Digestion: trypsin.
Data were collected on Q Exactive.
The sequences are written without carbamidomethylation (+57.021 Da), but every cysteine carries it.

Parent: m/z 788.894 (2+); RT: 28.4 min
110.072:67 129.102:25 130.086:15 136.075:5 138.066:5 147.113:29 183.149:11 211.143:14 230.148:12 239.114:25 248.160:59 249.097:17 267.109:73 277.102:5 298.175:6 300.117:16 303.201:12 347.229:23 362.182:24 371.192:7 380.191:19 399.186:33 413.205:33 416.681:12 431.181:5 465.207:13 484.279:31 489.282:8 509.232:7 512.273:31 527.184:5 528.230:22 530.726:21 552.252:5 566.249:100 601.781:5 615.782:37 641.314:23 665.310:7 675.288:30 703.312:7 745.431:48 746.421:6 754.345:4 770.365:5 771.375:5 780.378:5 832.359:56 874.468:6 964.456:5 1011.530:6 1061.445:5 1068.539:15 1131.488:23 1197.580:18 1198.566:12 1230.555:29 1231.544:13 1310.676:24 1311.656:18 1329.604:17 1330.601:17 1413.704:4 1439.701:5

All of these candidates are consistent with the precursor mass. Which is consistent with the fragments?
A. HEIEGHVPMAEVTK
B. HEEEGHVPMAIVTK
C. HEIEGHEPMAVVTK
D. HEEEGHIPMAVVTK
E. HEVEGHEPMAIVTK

Final answer: C, HEIEGHEPMAVVTK. How many b and y ions match? 18 for A, 10 for B, 24 for C, 17 for D and 11 for E.

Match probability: 0.99
Ions assigned: 566.249 [b_5], 267.109 [b_2], 110.072 [H immonium], 248.160 [y_2], 832.359 [b_7], 745.431 [y_7], 615.782 [b_11(2+)], 1230.555 [b_11], 147.113 [y_1], 129.102 [y_1-18], 239.114 [a_2], 1310.676 [y_12], 362.182 [b_3-18], 1131.488 [b_10], 347.229 [y_3], 530.726 [b_9(2+)], 380.191 [b_3], 1197.580 [y_11], 249.097 [b_2-18], 1330.601 [b_12+i], 1329.604 [b_12], 130.086 [y_1-17], 1068.539 [y_10], 465.207 [b_8(2+)], 230.148 [y_2-18], 416.681 [b_7(2+)], 509.232 [b_4], 665.310 [b_12(2+)], 703.312 [b_6], 874.468 [y_8], 1011.530 [y_9], 1439.701 [y_13], 780.378 [precursor-17(2+)]